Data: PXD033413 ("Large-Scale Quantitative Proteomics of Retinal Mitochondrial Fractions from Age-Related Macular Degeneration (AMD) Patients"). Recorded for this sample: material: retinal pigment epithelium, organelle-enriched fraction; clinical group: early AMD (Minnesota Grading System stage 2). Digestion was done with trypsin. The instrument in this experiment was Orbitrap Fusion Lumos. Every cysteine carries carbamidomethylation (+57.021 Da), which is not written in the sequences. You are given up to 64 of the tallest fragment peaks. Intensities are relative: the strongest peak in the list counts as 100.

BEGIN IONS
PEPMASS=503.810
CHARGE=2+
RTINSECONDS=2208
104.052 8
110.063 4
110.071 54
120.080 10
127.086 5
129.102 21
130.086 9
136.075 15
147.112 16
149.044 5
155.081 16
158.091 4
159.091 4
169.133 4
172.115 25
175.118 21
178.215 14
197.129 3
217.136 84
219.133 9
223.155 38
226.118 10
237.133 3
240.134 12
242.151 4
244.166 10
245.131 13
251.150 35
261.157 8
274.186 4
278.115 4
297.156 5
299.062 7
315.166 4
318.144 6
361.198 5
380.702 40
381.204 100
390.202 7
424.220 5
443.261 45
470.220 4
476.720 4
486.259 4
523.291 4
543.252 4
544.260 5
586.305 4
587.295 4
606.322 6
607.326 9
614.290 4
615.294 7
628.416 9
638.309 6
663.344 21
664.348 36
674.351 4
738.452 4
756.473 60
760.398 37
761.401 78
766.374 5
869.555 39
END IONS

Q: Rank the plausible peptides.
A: HLQQLLVR, probability 99%

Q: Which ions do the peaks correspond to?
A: 175.118 y1; 274.186 y2; 628.416 y5; 756.473 y6; 869.555 y7; 251.150 b2; 158.091 y1-NH3; 361.198 b3-H2O; 245.131 b4-H2O++; 223.155 a2; 110.071 imm. H

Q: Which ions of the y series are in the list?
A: y1, y2, y5, y6 and y7.

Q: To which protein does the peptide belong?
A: KICSTOR complex protein SZT2 (SZT2, Q5T011), residues 1950 to 1957.